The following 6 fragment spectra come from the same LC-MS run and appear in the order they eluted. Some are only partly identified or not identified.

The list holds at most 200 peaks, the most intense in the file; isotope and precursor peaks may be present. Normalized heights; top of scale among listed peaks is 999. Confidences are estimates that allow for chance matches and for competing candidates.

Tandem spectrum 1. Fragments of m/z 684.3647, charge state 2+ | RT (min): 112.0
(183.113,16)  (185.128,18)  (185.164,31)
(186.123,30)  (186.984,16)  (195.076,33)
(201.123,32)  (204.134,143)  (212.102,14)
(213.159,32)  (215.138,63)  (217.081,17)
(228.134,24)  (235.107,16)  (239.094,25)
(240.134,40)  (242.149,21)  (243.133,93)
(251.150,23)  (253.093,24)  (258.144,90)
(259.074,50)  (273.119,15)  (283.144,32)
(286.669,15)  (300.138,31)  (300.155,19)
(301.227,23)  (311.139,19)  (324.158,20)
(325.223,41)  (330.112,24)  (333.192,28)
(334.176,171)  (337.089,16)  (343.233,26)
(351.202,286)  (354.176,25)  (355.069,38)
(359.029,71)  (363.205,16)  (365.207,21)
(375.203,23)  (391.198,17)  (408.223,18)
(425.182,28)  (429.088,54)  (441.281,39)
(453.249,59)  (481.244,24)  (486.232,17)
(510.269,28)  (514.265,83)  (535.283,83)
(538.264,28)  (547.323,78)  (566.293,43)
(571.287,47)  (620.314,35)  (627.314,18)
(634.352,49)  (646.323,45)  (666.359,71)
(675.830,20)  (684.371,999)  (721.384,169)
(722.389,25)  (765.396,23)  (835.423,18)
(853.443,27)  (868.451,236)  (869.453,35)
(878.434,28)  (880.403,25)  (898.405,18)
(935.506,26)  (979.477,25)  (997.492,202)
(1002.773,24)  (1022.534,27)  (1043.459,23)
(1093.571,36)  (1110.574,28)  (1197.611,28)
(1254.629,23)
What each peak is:
m/z 240.13: b3-H2O
m/z 258.14: b3
m/z 334.18: FSV internal
m/z 535.28: y5
m/z 634.35: y6
m/z 721.38: y7
m/z 722.39: y7 iso1
m/z 868.45: y8
m/z 869.45: y8 iso1
m/z 979.48: y9-H2O
m/z 997.49: y9
m/z 1110.57: y10
m/z 1197.61: y11
m/z 1254.63: y12
Candidate sequences:
* LGSLEFSVSATTR (prob. 99%)
Probable second peptide in the scan: QM[Oxidation]ASGLSMPVGFK, 2+, precursor 684.84. Ions: y3 351.20, y5 547.32, y7 765.40, y9 935.51, y10 1022.53, y11 1093.57

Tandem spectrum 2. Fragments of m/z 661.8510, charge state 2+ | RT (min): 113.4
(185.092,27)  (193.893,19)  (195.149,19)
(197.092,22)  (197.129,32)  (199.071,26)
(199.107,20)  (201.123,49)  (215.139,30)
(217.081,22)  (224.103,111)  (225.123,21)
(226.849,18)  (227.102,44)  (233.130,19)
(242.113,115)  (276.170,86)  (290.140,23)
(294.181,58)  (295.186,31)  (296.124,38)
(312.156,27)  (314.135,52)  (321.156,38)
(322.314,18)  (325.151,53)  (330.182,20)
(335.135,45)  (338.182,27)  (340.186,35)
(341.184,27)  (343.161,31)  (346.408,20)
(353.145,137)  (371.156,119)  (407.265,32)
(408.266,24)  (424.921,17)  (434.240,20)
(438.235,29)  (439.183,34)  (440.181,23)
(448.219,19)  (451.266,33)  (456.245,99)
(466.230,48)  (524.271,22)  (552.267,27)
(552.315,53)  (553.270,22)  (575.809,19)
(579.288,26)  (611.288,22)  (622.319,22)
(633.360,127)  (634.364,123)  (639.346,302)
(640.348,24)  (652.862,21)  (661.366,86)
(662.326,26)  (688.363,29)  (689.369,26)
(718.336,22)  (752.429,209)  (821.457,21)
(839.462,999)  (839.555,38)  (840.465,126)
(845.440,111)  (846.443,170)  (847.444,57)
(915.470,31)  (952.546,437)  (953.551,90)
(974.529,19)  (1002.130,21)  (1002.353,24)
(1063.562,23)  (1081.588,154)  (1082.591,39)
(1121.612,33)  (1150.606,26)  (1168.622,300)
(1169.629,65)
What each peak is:
m/z 185.09: PS internal
m/z 197.13: TL-H2O internal
m/z 199.07: SE-H2O internal
m/z 201.12: IS internal
m/z 215.14: TL internal
m/z 217.08: SE internal
m/z 224.10: b3-H2O
m/z 242.11: b3
m/z 296.12: PSE-H2O internal
m/z 314.14: PSE internal
m/z 321.16: y2-NH3
m/z 338.18: y2
m/z 343.16: a4
m/z 353.15: b4-H2O
m/z 371.16: b4
m/z 434.24: y3-NH3
m/z 451.27: y3
m/z 466.23: b5-H2O
m/z 552.32: y4
m/z 575.81: y10-H2O 2+
m/z 622.32: y5-NH3
m/z 639.35: y5
m/z 640.35: y5 iso1
m/z 752.43: y6
m/z 821.46: y7-H2O
m/z 839.46: y7
m/z 840.47: y7 iso1
m/z 952.55: y8
m/z 953.55: y8 iso1
m/z 1081.59: y9
m/z 1082.59: y9 iso1
m/z 1150.61: y10-H2O
m/z 1168.62: y10
m/z 1169.63: y10 iso1
Candidate sequences:
* GPSEISISTLYR (prob. 99%)

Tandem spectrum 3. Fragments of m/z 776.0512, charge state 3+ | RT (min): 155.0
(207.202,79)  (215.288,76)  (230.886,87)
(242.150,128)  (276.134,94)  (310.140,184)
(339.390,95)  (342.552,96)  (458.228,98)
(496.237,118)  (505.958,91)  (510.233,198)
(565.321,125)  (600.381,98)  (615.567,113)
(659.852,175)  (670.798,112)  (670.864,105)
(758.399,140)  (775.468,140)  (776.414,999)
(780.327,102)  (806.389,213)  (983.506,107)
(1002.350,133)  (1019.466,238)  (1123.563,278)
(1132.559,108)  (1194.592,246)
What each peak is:
m/z 242.15: IAG internal
m/z 276.13: AGF internal
m/z 510.23: b9 2+
m/z 780.33: b6
m/z 806.39: y7
m/z 1019.47: b9
m/z 1123.56: y10
m/z 1132.56: b10
m/z 1194.59: y11
Candidate sequences:
* M[Oxidation]NFKNEPAAIAGFLEDTSNLK (prob. 90%)

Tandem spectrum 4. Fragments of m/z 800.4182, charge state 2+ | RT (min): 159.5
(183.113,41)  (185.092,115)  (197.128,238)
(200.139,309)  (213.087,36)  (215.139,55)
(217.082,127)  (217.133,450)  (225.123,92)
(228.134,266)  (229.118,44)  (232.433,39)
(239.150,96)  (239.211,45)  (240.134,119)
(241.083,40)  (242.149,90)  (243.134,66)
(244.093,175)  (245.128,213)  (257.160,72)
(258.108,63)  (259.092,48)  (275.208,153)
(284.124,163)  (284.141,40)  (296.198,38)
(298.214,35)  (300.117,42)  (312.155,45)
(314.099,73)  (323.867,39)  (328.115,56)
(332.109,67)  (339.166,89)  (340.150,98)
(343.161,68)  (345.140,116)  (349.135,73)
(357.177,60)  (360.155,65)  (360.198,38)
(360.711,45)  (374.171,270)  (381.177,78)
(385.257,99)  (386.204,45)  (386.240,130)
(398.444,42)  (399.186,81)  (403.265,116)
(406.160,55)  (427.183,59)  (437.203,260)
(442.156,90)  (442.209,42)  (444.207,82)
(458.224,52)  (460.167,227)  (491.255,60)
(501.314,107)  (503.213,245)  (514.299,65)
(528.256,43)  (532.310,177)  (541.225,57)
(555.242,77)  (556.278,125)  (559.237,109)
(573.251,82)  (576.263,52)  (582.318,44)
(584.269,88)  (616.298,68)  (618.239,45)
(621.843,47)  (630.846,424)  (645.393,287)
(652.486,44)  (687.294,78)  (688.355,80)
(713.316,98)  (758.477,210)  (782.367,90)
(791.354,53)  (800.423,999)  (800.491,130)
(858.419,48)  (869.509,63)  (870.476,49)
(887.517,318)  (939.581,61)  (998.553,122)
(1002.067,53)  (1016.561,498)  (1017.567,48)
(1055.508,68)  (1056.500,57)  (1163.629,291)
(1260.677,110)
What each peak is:
m/z 197.13: a2
m/z 225.12: b2
m/z 275.21: y2
m/z 312.16: a3
m/z 340.15: b3
m/z 360.16: DPF internal
m/z 374.17: PFE internal
m/z 385.26: y3-H2O
m/z 386.20: EQK internal
m/z 386.24: y3-NH3
m/z 403.27: y3
m/z 406.16: FEE internal
m/z 437.20: b4
m/z 503.21: PFEE internal
m/z 514.30: y4-H2O
m/z 532.31: y4
m/z 556.28: a5
m/z 582.32: y9 2+
m/z 584.27: b5
m/z 616.30: PFEEI internal
m/z 621.84: y10-H2O 2+
m/z 630.85: y10 2+
m/z 645.39: y5
m/z 688.36: y11 2+
m/z 713.32: b6
m/z 758.48: y6
m/z 869.51: y7-H2O
m/z 887.52: y7
m/z 998.55: y8-H2O
m/z 1016.56: y8
m/z 1017.57: y8 iso1
m/z 1163.63: y9
m/z 1260.68: y10
Candidate sequences:
* [Gln->pyro-Glu]-QIDPFEEILEQKK (prob. 99%)

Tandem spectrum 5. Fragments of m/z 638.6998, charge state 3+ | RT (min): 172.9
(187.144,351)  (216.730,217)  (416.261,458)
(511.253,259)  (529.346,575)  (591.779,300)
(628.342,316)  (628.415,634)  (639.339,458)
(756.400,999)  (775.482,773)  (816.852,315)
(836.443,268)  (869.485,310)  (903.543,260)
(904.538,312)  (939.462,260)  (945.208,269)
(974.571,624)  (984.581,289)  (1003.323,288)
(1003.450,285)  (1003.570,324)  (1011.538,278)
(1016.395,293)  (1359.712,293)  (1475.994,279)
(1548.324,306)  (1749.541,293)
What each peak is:
m/z 416.26: y4
m/z 529.35: y5
m/z 628.34: b6
m/z 628.42: y6
m/z 756.40: b7
m/z 775.48: y7
m/z 869.49: b8
m/z 903.54: y8
m/z 974.57: y9
Candidate sequences:
* VRSVGEQLAAQFVIGLAR (prob. 99%)

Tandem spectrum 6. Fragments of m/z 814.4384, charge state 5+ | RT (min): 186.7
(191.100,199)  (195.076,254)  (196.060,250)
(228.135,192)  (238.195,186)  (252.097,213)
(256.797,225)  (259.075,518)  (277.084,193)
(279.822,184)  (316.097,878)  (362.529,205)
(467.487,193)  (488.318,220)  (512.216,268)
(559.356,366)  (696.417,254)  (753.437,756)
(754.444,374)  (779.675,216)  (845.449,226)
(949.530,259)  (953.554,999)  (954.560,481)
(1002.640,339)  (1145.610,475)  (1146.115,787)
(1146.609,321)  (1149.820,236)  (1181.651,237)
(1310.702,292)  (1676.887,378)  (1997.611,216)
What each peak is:
m/z 228.14: LN internal
m/z 259.08: b2-H2O
m/z 277.08: b2
m/z 316.10: b3-H2O
m/z 488.32: y4
m/z 559.36: y5
m/z 696.42: y6
m/z 753.44: y7
m/z 754.44: y7 iso1
m/z 845.45: b17-H2O 2+
m/z 953.55: y9
m/z 954.56: y9 iso1
m/z 1145.61: y20 2+
m/z 1146.12: y20 2+ iso1
m/z 1146.61: y20 2+ iso2
m/z 1181.65: y11
m/z 1310.70: y12
Candidate sequences:
* EM[Oxidation]GLTVVAGHGLSVLNIAPFKELHDIEEVSIGHAIISR (prob. 60%)

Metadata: The sample analysed here came from Chlorobaculum tepidum TLS. The sample: material: whole cell lysate; time: 40 hours post incubation. The protease here was trypsin. Precursors were fragmented using HCD.